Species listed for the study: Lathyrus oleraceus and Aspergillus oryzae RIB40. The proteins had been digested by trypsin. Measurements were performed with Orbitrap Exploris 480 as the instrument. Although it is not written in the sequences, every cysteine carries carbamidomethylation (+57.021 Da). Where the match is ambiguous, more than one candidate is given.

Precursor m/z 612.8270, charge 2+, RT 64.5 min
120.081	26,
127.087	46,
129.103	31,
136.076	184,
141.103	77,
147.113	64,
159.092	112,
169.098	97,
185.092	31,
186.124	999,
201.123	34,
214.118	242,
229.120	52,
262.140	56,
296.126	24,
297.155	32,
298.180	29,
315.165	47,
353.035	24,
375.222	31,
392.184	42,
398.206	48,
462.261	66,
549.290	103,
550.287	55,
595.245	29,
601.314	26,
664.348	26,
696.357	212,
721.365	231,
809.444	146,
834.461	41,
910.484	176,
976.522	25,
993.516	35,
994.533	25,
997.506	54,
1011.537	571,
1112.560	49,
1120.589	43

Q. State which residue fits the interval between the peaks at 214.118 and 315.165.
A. Measured gap 101.047 versus residue mass 101.048: a match to threonine (T).

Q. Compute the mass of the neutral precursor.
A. Evaluating 2 × (m/z − 1.00728) gives 1223.639 Da.

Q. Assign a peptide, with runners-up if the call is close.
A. {"NVTTLFSSLDK": "secure"}

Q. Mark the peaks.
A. a2 at 186.124, y9 at 1011.537, b2 at 214.118, y6 at 696.357, y8 at 910.484, y7 at 809.444, y5 at 549.290, y4 at 462.261, y1 at 147.113, y2 at 262.140, int(LD) at 229.120, b4-H2O at 398.206, b3 at 315.165, y9-H2O at 993.516, int(VT) at 201.123, b3-H2O at 297.155, y3 at 375.222, y1-H2O at 129.103, imm(F) at 120.081

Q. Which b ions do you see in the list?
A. b2 and b3.

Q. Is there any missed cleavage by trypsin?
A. Zero.

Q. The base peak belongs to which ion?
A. The ion observed at m/z 186.124 is a2. It represents the first 2 residues (NV), charge 1+, minus CO.